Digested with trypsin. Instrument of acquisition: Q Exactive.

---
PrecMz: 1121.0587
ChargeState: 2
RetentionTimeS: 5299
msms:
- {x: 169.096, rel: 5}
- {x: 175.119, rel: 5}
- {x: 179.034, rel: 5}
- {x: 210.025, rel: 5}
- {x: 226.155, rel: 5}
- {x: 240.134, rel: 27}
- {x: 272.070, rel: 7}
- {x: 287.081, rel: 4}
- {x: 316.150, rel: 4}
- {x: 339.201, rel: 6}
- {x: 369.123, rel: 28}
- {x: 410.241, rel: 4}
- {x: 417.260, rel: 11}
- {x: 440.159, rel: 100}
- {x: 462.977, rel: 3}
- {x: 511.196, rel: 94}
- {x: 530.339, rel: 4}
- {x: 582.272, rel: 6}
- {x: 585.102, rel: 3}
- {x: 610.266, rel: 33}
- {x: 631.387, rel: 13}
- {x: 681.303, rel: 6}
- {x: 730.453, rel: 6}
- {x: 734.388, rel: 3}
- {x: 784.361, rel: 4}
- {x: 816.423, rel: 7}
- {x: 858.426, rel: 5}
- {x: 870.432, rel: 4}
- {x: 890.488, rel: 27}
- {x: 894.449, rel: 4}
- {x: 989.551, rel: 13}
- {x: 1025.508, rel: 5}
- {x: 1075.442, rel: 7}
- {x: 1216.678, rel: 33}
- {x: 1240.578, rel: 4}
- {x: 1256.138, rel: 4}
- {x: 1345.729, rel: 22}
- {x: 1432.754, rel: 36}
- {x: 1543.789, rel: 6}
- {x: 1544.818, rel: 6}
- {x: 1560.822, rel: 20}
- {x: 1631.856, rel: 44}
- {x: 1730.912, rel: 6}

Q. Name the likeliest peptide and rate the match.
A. [Gln->pyro-Glu]-QC[Carbamidomethyl]PAAVAQSEGGLVC[Carbamidomethyl]VTINKR - confident, 99%

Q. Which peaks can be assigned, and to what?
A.
  175.119 y1+
  417.260 y3+
  530.339 y4+
  631.387 y5+
  730.453 y6+
  890.488 y7+
  989.551 y8+
  1216.678 y11+
  1345.729 y12+
  1432.754 y13+
  1560.822 y14+
  1631.856 y15+
  816.423 y15++
  1730.912 y16+
  272.070 b2+
  369.123 b3+
  440.159 b4+
  511.196 b5+
  610.266 b6+
  681.303 b7+
  1543.789 y14-NH3+
  582.272 a6+
  169.096 int PA
  240.134 int PAA
  339.201 int PAAV
  410.241 int PAAVA

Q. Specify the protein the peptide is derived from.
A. Uncharacterized protein si:ch1073-126c3.2 (si:ch1073-126c3.2, A0A1S3SDM0), residues 97 to 117.

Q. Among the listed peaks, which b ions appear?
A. b2, b3, b4, b5, b6 and b7.

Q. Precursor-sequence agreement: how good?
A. Error in ppm: -0.6 (calculated m/z 1121.0594).